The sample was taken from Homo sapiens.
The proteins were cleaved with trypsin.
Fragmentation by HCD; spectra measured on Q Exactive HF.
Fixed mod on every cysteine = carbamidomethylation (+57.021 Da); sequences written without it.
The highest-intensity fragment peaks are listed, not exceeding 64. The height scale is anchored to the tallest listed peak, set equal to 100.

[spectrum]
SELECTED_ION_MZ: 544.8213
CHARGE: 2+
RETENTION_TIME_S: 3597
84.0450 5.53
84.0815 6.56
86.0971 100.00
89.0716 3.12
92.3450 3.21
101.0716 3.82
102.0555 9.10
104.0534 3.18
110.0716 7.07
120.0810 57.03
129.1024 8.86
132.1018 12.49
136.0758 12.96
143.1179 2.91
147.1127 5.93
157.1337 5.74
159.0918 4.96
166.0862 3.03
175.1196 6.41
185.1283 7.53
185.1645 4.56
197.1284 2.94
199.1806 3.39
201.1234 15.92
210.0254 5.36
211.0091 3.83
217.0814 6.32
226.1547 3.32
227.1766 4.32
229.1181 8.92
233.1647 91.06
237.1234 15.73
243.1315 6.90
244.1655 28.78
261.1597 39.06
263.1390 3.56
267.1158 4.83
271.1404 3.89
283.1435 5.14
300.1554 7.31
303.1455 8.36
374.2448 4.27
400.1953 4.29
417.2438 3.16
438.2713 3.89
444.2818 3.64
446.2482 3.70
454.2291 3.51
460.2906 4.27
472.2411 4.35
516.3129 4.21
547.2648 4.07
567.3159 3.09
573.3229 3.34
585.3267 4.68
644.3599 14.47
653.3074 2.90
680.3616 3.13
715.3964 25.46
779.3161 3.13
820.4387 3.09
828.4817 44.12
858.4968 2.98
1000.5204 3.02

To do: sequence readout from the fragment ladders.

Since the precursor at m/z 544.8213 has charge 2+, its neutral mass is 1087.628 Da.

y series, reading in from the C-terminus, initial value water plus a proton (19.018):
y1 147.1127: +128.0949 = K
y2 244.1655: +97.0528 = P
y4 444.2818: +200.1163 = a gap, perhaps L/I + S, or T + V
y5 573.3229: +129.0411 = E
y6 644.3599: +71.0370 = A
y7 715.3964: +71.0365 = A
y8 828.4817: +113.0853 = L/I
End of the y ladder to MH+: 260.15 = a gap, perhaps F + L/I

With a proton (1.007) as the starting point, the b ladder from the N-terminus reads:
b2 261.1597: +260.1524 = a gap, perhaps F + L/I
b3 374.2448: +113.0851 = L/I
b5 516.3129: +142.0681 = perhaps A + A

Together the steps give [260.1524]LAAE[200.1163]PK, with each open stretch written as its mass. L is written for L/I.

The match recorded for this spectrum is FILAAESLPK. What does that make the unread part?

260.1524 = FI (calculated 260.152)
200.1163 = SL (calculated 200.116)
Whole peptide: calculated 1087.628 Da, measured 1087.628.

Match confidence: 99%
Fragment matches: immonium E-H2O 84.0450, immonium K-NH3 84.0815, immonium L/I 86.0971, immonium E 102.0555, immonium F 120.0810, y1-H2O 129.1024, y1 147.1127, internal LA-CO 157.1337, internal LA 185.1283, internal IL-CO 199.1806, internal SL 201.1234, internal ES 217.0814, y2-H2O 226.1547, internal IL 227.1766, a2 233.1647, y2 244.1655, b2 261.1597, b3 374.2448, y4 444.2818, b5 516.3129, y5 573.3229, y6 644.3599, y7 715.3964, y8 828.4817